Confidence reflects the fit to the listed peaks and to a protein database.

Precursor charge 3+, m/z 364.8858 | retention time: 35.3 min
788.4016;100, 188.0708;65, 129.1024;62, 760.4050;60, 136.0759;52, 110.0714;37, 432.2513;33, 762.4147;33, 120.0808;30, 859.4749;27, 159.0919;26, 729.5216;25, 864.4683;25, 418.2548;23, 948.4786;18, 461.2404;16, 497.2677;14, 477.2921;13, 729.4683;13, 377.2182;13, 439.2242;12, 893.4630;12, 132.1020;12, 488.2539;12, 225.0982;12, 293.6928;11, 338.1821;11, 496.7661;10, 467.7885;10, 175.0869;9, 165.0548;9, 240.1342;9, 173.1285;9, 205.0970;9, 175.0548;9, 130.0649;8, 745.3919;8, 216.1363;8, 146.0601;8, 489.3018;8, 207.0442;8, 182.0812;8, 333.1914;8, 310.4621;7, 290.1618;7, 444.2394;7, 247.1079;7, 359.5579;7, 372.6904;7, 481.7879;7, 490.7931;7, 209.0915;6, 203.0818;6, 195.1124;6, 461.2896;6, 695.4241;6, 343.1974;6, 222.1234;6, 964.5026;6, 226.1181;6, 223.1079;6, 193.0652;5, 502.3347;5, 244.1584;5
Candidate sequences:
  KTFVQKQTL | fairly high, 90%
Modified residues: none; Chemical formula: C50H85N13O14; Precursor error: +1.5 ppm; Backbone bonds with an ion: 4 of 8; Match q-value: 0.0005; From protein: Zinc finger protein 710 (ZNF710, Q8N1W2); Observed mass: 1091.636 Da; Order not shown by the fragments: K1-T2, V4-Q5, K6-T8
Identified fragments: 120.0808 [imm F]; 132.1020 [y1]; 343.1974 [y3-18]; 377.2182 [b3]; 432.2513 [y7(2+)]; 489.3018 [y4]

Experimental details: The specimen is from Homo sapiens. The sample: material: primary tumor tissue (colon); clinical group: colorectal adenocarcinoma; extract: HLA class I peptides (W6/32 immunoprecipitation). These peptides were analyzed without prior protease digestion. Mass spectrometer: Orbitrap Ascend.